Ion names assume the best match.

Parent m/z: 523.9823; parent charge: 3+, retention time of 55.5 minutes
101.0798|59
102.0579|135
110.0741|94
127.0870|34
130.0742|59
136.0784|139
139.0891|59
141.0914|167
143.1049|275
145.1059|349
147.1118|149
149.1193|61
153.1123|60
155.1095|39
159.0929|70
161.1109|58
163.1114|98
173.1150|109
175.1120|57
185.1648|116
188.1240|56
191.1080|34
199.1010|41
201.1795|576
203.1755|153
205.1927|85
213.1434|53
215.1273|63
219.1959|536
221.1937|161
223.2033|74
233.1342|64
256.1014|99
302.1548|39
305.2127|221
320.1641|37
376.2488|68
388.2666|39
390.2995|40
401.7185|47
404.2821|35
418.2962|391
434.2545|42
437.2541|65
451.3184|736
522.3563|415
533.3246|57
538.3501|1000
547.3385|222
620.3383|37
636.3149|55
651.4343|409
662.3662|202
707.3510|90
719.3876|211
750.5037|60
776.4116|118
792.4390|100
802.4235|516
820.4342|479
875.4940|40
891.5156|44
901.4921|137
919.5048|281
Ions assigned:
y2+: 538.3501
y1+: 451.3184
b5-H2O+: 802.4235
b5+: 820.4342
y3+: 651.4343
b1+: 418.2962
b6+: 919.5048
b2+: 547.3385
tag ion: 305.2127
b4+: 719.3876
b3+: 662.3662
b6-H2O+: 901.4921
a5+: 792.4390
y4+: 750.5037
a1+: 390.2995
First choice: (+304.21)-LEDGTVISK(+304.21) (99%)
Modifications: an iTRAQ 8-plex tag on the N-terminus and an iTRAQ 8-plex tag on K9; Chemical formula: C55[13C]14H120N16[15N]2O22; Monoisotopic mass: 1568.9235 Da; Mass error: +1.0 ppm; Intensity explained: 48%; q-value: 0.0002; Order taken from the database: none

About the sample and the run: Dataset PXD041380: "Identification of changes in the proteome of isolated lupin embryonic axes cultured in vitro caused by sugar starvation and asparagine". The study covers Lupinus albus and Lupinus mutabilis. Recorded for this sample: material: embryonic axes; time: 96 h in vitro culture; medium: Heller medium. Proteins were cut into peptides with trypsin. Acquisition was done on Q Exactive.